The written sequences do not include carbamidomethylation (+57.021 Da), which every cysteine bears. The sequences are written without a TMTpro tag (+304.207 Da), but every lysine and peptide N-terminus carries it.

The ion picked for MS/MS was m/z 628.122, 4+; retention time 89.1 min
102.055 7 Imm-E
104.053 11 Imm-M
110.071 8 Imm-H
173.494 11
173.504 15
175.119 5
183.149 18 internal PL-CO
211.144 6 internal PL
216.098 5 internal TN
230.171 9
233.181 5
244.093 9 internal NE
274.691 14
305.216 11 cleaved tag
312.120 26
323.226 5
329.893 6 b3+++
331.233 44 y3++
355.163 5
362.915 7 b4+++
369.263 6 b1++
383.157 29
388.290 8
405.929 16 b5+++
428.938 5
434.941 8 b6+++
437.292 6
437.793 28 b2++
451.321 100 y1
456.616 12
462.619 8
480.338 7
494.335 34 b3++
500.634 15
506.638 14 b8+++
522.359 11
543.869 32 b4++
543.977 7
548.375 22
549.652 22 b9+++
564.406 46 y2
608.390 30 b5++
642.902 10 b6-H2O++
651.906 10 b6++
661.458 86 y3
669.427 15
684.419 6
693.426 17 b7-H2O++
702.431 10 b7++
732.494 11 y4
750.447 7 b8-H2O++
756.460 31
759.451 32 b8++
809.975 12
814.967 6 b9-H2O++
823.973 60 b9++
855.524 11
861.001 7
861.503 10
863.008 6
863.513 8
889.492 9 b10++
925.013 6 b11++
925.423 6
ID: KHLVESTNEMAPLK - high
Modifications: only the fixed ones
Molecular formula: C93[13C]21H192N22[15N]6O31S
Theoretical neutral mass: 2508.4556 Da
Share of listed intensity explained: 68%
Bond coverage: 13 of 13
Protein match: UDP-glucose:glycoprotein glucosyltransferase 1 (Uggt1, Q6P5E4)
Organism: Mus musculus
Measured neutral mass: 2508.459 Da

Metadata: Sample from Mus musculus. Proteolytic enzyme: trypsin. Measured on Orbitrap Fusion (HCD).